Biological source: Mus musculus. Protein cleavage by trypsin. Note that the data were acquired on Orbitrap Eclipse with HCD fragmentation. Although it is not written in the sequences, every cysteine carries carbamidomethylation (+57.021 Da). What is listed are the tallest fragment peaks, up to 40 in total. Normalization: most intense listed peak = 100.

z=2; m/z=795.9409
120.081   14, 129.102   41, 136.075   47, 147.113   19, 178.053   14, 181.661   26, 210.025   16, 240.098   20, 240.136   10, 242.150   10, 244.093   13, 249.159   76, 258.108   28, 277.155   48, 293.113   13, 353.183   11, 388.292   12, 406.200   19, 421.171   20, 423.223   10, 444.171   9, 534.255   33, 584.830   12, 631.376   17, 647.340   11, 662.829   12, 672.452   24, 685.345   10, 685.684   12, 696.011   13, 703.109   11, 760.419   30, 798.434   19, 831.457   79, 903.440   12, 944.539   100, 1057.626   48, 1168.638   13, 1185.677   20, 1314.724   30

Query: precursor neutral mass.
First m/z − 1.00728, then × 2: 1589.867 Da.

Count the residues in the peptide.
13 residues long.

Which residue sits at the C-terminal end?
K, lysine.

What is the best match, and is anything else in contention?
LYEQILAENEKLK - 0.99

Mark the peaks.
mz,ion
944.539,y8
831.457,b7
249.159,a2
1057.626,y9
277.155,b2
136.075,imm. Y
129.102,y1-H2O
534.255,b4
760.419,b6
1314.724,y11
258.108,internal EQ
421.171,internal YEQ
240.098,internal EQ-H2O
1185.677,y10
406.200,b3
147.113,y1
631.376,y5
244.093,internal EN
293.113,internal YE
388.292,y3
584.830,y10-NH3++
647.340,b5
242.150,internal QI
444.171,internal AENE